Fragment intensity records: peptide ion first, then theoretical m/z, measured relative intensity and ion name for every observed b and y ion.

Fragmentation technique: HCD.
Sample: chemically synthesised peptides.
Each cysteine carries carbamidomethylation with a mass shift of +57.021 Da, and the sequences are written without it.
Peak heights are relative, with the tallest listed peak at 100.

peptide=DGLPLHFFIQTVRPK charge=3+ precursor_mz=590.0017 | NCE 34
147.113, 7 = y1+; 173.056, 33 = b2+; 244.166, 21 = y2+
250.171, 2 = y4++; 286.140, 36 = b3+; 300.695, 9 = y5++
364.724, 12 = y6++; 383.193, 3 = b4+; 400.267, 19 = y3+
421.266, 7 = y7++; 464.240, 2 = b8++; 496.277, 7 = b5+
499.335, 27 = y4+; 568.335, 6 = y9++; 600.383, 67 = y5+
633.336, 5 = b6+; 636.864, 60 = y10++; 693.406, 11 = y11++
728.441, 55 = y6+; 741.933, 100 = y12++; 780.404, 8 = b7+
798.475, 3 = y13++; 826.985, 1 = y14++; 841.525, 17 = y7+
927.472, 18 = b8+; 988.594, 21 = y8+; 1040.556, 5 = b9+
1135.662, 8 = y9+

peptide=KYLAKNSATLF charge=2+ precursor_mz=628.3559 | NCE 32
166.086, 75 = y1+; 279.170, 82 = y2+; 292.166, 39 = b2+
359.716, 2 = b6++; 380.218, 7 = y3+; 403.232, 5 = b7++
405.250, 50 = b3+; 438.751, 9 = b8++; 476.287, 59 = b4+
489.274, 34 = b9++; 545.816, 27 = b10++; 604.382, 25 = b5+
652.330, 5 = y6+; 718.425, 14 = b6+; 780.425, 23 = y7+
805.457, 18 = b7+; 851.462, 34 = y8+; 876.494, 43 = b8+
964.546, 52 = y9+; 977.541, 100 = b9+; 1090.625, 25 = b10+
1127.609, 32 = y10+

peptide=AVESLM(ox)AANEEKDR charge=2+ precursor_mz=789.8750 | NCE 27
171.113, 2 = b2+; 175.119, 2 = y1+; 387.187, 1 = b4+
596.785, 1 = y10++; 640.301, 5 = y11++; 704.822, 7 = y12++
790.369, 100 = y6+; 861.406, 3 = y7+; 932.443, 4 = y8+
1079.479, 4 = y9+; 1279.595, 1 = y11+

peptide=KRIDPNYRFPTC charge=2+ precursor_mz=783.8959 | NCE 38
179.048, 14 = y1+; 280.096, 14 = y2+; 285.203, 16 = b2+
377.149, 21 = y3+; 398.287, 4 = b3+; 513.314, 100 = b4+
522.291, 12 = b8++; 524.217, 8 = y4+; 595.825, 1 = b9++
680.318, 3 = y5+; 719.848, 2 = y11++; 724.410, 5 = b6+
843.382, 3 = y6+; 887.473, 2 = b7+; 957.425, 2 = y7+
1054.477, 71 = y8+; 1169.504, 4 = y9+; 1282.589, 3 = y10+

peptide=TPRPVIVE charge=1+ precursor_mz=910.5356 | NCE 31
148.060, 7 = y1+; 199.108, 6 = b2+; 355.209, 100 = b3+
551.330, 7 = b5+; 556.334, 40 = y5+; 664.414, 19 = b6+
712.435, 60 = y6+; 763.482, 74 = b7+; 809.488, 30 = y7+

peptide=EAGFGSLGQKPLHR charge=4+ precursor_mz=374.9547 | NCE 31
175.119, 29 = y1+; 201.087, 1 = b2+; 258.108, 1 = b3+
261.661, 7 = y4++; 312.178, 10 = y2+; 316.863, 4 = y8+++
325.708, 10 = y5++; 345.873, 1 = y9+++; 389.738, 2 = y6++
418.248, 51 = y7++; 425.262, 7 = y3+; 474.791, 21 = y8++
518.307, 9 = y9++; 522.315, 100 = y4+; 546.817, 32 = y10++
620.352, 2 = y11++; 650.410, 20 = y5+; 778.468, 2 = y6+
835.490, 9 = y7+

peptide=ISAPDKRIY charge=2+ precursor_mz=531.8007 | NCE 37
182.081, 3 = y1+; 201.123, 13 = b2+; 290.184, 1 = y4++
347.698, 2 = y5++; 384.722, 1 = b7++; 396.224, 83 = y6++
431.743, 15 = y7++; 451.266, 6 = y3+; 475.259, 8 = y8++
579.361, 100 = y4+; 694.388, 26 = y5+; 768.436, 1 = b7+
791.441, 44 = y6+; 862.478, 14 = y7+; 949.510, 28 = y8+

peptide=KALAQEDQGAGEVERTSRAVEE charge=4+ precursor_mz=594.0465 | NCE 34
148.060, 11 = y1+; 200.139, 5 = b2+; 256.663, 3 = b5++
277.103, 2 = y2+; 313.223, 20 = b3+; 321.184, 3 = b6++
378.698, 4 = b7++; 384.261, 25 = b4+; 442.727, 1 = b8++
471.238, 5 = b9++; 474.249, 8 = y8++; 512.319, 16 = b5+
528.266, 2 = b15+++; 538.770, 5 = y9++; 588.304, 19 = y10++
641.362, 9 = b6+; 652.826, 9 = y11++; 681.336, 85 = y12++
690.342, 1 = y6+; 716.855, 30 = y13++; 745.366, 100 = y14++
756.389, 13 = b7+; 791.389, 6 = y7+; 791.895, 3 = b15++
809.395, 18 = y15++; 866.908, 8 = y16++; 931.430, 3 = y17++
941.469, 3 = b9+

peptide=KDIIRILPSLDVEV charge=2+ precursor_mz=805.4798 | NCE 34
118.086, 4 = y1+; 244.129, 5 = b2+; 247.129, 7 = y2+
346.197, 2 = y3+; 357.213, 3 = b3+; 426.787, 4 = b7++
470.297, 2 = b4+; 475.313, 4 = b8++; 518.829, 9 = b9++
575.371, 7 = b10++; 626.398, 11 = b5+; 632.885, 100 = b11++
682.419, 15 = b12++; 739.482, 10 = b6+; 746.940, 8 = b13++
758.393, 7 = y7+; 852.567, 53 = b7+; 949.619, 2 = b8+
1036.651, 5 = b9+; 1140.662, 1 = y10+; 1149.735, 7 = b10+
1253.746, 1 = y11+; 1264.762, 49 = b11+; 1363.831, 5 = b12+

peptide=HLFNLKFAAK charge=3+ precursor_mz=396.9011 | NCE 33
147.113, 70 = y1+; 218.150, 50 = y2+; 218.631, 2 = y4++
251.150, 100 = b2+; 289.187, 36 = y3+; 398.219, 29 = b3+
436.255, 68 = y4+; 450.758, 8 = b7++; 469.777, 6 = y8++
486.277, 12 = b8++; 512.262, 58 = b4+; 526.319, 3 = y9++
564.350, 24 = y5+; 625.346, 39 = b5+; 677.434, 7 = y6+
753.441, 5 = b6+; 791.477, 9 = y7+

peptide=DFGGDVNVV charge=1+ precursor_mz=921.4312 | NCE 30
263.103, 50 = b2+; 320.124, 20 = b3+; 377.146, 66 = b4+
492.173, 100 = b5+; 591.241, 67 = b6+; 705.284, 56 = b7+
804.352, 60 = b8+